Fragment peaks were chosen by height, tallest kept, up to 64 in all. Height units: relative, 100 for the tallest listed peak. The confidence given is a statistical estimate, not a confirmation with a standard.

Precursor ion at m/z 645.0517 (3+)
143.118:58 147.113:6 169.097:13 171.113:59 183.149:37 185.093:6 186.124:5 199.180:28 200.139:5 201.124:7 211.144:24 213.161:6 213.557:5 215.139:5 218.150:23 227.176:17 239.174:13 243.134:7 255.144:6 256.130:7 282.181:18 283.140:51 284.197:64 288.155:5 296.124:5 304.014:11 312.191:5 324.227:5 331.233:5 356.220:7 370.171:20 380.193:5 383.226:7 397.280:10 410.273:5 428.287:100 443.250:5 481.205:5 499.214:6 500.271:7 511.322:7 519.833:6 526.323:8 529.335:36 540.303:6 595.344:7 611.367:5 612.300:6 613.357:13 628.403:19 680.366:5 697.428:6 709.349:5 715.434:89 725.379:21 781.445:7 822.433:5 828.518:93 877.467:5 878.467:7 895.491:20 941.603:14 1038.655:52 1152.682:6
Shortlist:
1. AVLIESPANPLLSVTPLAK (0.99)
Modifications: none; Formula: C89H153N21O26; Precursor error: +1.9 ppm; Bonds covered: 16 of 18; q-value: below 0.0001; Organism: Helicobacter cinaedi; Residues whose order the peaks leave open: A1-V2, P7-A8
Matched peaks: y4 = 428.287, y8 = 828.518, y7 = 715.434, b3 = 284.197, b2 = 171.113, a2 = 143.118, y10 = 1038.655, int(PAN) = 283.140, int(PL-CO) = 183.149, y5 = 529.335, int(LI-CO) = 199.180, int(PL) = 211.144, y2 = 218.150, b9 = 895.491, int(SPAN) = 370.171, y6 = 628.403, int(PLA) = 282.181, int(LI) = 227.176, y9 = 941.603, int(PA) = 169.097, b6 = 613.357, b4 = 397.280, b5 = 526.323, int(SPA) = 256.130, b6-H2O = 595.344, b8 = 781.445, y5-H2O = 511.322, int(LIE) = 356.220, int(IE) = 243.134, b9-NH3 = 878.467, y2-NH3 = 201.124, int(TPLA) = 383.226, y7-H2O = 697.428, y10(2+) = 519.833, y1 = 147.113, int(SP) = 185.093, int(VL) = 213.161, int(SVT) = 288.155, int(LIES) = 443.250, int(PLL) = 324.227, int(TPL) = 312.191, y2-H2O = 200.139, int(IE-CO) = 215.139, y3 = 331.233, int(PANP) = 380.193, y4-H2O = 410.273

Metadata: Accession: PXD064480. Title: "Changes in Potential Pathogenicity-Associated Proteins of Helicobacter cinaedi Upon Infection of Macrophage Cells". The sample was prepared from Helicobacter cinaedi CCUG 18818 = ATCC BAA-847. Sample conditions: strain: ATCC BAA-847. Peptides were generated by digestion with trypsin. The instrument in this experiment was Q Exactive HF.